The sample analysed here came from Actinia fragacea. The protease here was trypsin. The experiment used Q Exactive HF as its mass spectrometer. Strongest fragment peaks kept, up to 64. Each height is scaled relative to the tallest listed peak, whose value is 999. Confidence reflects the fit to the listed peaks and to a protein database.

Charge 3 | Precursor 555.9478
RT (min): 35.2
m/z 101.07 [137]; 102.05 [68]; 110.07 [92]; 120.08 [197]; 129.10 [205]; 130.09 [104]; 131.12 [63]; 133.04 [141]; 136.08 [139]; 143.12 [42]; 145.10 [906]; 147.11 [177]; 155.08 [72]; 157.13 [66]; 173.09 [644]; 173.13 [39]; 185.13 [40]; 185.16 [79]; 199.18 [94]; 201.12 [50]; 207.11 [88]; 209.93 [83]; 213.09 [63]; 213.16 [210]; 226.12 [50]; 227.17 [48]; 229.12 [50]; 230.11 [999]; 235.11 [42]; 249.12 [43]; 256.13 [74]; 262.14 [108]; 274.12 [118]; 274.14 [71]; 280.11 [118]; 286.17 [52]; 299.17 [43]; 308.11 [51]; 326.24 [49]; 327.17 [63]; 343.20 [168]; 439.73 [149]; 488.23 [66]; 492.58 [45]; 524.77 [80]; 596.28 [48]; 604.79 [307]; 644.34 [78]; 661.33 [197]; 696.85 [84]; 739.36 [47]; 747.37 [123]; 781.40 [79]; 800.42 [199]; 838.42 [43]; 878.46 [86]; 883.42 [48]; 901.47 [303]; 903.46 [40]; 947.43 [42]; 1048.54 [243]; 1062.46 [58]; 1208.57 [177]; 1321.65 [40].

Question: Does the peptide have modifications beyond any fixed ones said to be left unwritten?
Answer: Yes, this peptide has carbamidomethylation on C6.

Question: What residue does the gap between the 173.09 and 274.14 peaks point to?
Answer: It works out to 101.05, which fits threonine (T) (residue mass 101.05).

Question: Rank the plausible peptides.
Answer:
* TATALC[Carbamidomethyl]FTGVRPEDK (confidence 0.99)

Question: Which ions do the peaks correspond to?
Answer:
imm(E)	102.05
imm(F)	120.08
y1-18	129.10
y1-17	130.09
imm(C(cam))	133.04
a2	145.10
y1	147.11
b2-18	155.08
int(AL-28)	157.13
b2	173.09
int(AL)	185.13
int(FT)	249.12
b3-18	256.13
y2	262.14
int(LC[Carbamidomethyl])	274.12
b3	274.14
int(C[Carbamidomethyl]F-28)	280.11
int(TAL)	286.17
int(C[Carbamidomethyl]F)	308.11
b4-18	327.17
y4	488.23
y9^2	524.77
y10-17^2	596.28
y10^2	604.79
y5	644.34
y11^2	661.33
y12^2	696.85
y13^2	747.37
y7	800.42
y8	901.47
y9	1048.54
y10	1208.57
y11	1321.65